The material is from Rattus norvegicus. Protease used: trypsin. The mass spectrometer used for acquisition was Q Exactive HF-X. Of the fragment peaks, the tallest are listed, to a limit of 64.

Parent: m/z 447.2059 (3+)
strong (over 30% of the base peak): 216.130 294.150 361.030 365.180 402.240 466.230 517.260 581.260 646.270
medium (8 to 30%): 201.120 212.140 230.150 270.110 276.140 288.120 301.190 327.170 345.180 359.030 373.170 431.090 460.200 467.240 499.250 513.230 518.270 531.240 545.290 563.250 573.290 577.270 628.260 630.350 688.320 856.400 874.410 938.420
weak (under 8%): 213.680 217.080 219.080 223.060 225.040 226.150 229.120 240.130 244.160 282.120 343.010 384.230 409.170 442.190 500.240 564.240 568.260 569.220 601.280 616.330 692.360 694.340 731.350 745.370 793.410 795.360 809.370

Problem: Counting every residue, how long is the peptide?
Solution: Residue count: 12.

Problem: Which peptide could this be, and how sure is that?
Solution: DASKEDIDTAM(+15.99)K
Estimated confidence: confident, 99%

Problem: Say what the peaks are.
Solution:
ion	m/z
y2-CH4SO	230.150
int(DTA-H2O)	270.110
int(DTA)	288.120
y2	294.150
y3	365.180
int(KED)	373.170
int(SKED)	460.200
y4	466.230
b5-H2O	513.230
y5-CH4SO	517.260
b5	531.240
y5-H2O	563.250
y5-NH3	564.240
y10-H2O²⁺	568.260
y10²⁺	577.270
y5	581.260
b6-H2O	628.260
b6	646.270
y6	694.340
y7-CH4SO	745.370
y7	809.370
y8-CH4SO	874.410
y8	938.420

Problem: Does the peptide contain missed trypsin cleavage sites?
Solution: 1 skipped, after K4.